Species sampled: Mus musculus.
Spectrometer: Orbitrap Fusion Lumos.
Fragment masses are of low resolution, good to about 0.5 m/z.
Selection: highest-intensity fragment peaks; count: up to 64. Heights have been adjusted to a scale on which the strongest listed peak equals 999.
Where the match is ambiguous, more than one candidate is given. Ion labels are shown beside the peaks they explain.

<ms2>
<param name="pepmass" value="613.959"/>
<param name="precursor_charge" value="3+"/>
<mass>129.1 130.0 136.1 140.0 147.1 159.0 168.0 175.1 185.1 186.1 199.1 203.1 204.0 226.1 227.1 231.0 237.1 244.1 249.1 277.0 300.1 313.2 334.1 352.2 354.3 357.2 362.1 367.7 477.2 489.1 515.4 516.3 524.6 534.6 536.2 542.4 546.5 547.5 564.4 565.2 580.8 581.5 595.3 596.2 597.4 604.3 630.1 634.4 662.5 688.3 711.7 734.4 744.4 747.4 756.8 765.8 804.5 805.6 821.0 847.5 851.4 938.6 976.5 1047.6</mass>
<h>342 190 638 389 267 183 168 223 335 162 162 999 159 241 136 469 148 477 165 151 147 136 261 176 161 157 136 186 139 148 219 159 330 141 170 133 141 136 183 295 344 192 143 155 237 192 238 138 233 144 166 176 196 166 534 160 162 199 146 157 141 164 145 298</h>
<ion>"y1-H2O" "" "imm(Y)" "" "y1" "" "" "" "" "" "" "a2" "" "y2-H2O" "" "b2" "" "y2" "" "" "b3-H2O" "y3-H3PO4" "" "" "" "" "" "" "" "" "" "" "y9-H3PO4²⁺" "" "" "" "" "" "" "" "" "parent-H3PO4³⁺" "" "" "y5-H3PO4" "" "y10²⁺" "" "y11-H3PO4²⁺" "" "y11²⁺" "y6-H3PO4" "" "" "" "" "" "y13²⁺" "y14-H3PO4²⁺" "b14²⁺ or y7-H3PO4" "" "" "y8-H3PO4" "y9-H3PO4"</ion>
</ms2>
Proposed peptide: TESTYLAEIHRQS(+79.97)PK (0.99)
Calculated monoisotopic mass: 1838.8564 Da; Explained intensity: 43%; Residues whose order the peaks leave open: T1-E2, S3-T4, L6-S13